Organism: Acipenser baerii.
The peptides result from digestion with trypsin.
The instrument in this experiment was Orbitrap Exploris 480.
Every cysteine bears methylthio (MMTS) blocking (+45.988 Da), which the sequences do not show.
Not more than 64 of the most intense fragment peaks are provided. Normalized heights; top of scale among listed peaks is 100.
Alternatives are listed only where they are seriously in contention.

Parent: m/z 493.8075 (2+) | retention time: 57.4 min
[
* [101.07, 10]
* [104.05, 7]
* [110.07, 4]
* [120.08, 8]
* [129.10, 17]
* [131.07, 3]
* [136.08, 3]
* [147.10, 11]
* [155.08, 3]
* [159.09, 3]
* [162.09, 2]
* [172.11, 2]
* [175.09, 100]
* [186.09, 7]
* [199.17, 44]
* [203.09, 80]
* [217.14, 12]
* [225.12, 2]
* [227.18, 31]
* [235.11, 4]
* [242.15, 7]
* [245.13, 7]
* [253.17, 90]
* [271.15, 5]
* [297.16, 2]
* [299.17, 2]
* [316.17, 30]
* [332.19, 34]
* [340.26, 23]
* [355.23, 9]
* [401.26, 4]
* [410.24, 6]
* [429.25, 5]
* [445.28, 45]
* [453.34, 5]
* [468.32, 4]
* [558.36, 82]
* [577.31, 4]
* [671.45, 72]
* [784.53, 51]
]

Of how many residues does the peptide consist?
Residue count: 9.

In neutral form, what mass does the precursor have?
985.600 Da = 2 × (m/z − 1.00728).

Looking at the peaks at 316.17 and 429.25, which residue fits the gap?
The spacing comes out at 113.08. That corresponds to leucine or isoleucine (L/I), residue mass 113.08.

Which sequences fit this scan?
1) AMLILLQGK 99%

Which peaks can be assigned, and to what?
y3 at 332.19 | y4 at 445.28 | y5 at 558.36 | y6 at 671.45 | y7 at 784.53 | b2 at 203.09 | b3 at 316.17 | b4 at 429.25 | y1-H2O at 129.10 | a2 at 175.09 | a4 at 401.26 | int(ML-CO) at 217.14 | int(LI) at 227.18 | int(LQ) at 242.15 | int(ML) at 245.13 | int(LQG) at 299.17 | int(LIL) at 340.26 | int(LLQ) at 355.23 | int(LILL) at 453.34 | int(ILLQ) at 468.32 | immonium Q at 101.07 | immonium M at 104.05

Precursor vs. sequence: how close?
Using the theoretical m/z of 493.8070, one obtains an error of +1.0 ppm.

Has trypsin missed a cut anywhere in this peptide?
Missed cleavages: none.

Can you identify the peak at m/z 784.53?
Identity of m/z 784.53: y7 - the last 7 residues (LILLQGK), charge 1+.